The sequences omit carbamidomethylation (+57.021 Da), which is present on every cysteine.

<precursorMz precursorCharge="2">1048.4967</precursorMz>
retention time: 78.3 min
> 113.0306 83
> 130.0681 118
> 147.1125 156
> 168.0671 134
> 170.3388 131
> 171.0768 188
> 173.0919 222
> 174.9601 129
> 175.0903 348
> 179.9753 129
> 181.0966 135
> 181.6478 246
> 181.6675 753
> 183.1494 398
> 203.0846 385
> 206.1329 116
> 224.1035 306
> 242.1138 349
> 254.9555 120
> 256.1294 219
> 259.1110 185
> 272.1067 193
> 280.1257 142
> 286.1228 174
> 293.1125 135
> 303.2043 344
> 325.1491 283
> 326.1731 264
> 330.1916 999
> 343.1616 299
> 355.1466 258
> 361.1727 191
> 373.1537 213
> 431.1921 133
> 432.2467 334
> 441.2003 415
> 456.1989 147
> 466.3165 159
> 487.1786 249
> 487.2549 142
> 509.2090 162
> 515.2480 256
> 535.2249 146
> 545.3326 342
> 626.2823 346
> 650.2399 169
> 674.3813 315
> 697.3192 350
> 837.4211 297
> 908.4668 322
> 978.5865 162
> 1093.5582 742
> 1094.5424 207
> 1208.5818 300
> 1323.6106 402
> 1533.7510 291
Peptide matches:
1. MASTATPIDDGQAYELEGVK - near certain, 99%
Formula: C89H142N22O34S; Error: +0.4 ppm; Matched intensity: 40%; Backbone bonds with an ion: 11 of 19; Species: Mycobacterium tuberculosis; Observed mass: 2094.979 Da; Order not fixed by the main ion series: M1-A2, S3-T6, P7-I8, G11-Q12, A13-Y14, G18-V19
Marked peaks: y1 (147.1125), a2 (175.0903), b2 (203.0846), b3-H2O (272.1067), y3 (303.2043), int PID (326.1731), int STAT (361.1727), b4-H2O (373.1537), y4 (432.2467), int PIDD (441.2003), y5 (545.3326), int PIDDGQ (626.2823), y6 (674.3813), y8 (908.4668), y10 (1093.5582), y11 (1208.5818), y12 (1323.6106), y14 (1533.7510)

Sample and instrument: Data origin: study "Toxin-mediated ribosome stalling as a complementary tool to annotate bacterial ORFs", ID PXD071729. Organism of origin: Mycobacterium tuberculosis H37Rv. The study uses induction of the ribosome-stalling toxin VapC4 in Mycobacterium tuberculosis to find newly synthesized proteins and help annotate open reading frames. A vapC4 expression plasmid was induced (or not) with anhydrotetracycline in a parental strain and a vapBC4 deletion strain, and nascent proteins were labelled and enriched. Cultures induced with anhydrotetracycline 36 h, labelled with azidohomoalanine 12 h; newly synthesized proteins captured on alkyne click-chemistry resin, on-column trypsin digestion; label-free LC-MS/MS on Orbitrap Eclipse. The digestion used trypsin. Acquired on Orbitrap Eclipse.